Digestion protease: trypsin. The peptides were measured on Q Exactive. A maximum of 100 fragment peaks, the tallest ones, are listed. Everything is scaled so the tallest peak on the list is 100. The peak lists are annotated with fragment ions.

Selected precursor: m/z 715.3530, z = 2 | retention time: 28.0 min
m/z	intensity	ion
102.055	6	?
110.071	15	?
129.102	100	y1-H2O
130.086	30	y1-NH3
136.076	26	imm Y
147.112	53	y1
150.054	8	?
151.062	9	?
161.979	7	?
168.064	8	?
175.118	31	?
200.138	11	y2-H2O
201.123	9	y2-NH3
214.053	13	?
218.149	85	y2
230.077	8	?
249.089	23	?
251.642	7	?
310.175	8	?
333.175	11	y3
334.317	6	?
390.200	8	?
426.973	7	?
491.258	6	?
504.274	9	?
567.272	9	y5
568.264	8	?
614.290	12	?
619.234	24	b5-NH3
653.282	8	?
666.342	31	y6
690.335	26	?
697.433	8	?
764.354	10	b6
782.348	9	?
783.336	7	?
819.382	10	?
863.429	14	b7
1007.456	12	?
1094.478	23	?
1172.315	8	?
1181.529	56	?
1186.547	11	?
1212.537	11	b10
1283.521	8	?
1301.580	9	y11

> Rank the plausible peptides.
KDDNYKVYADAK
How sure: firm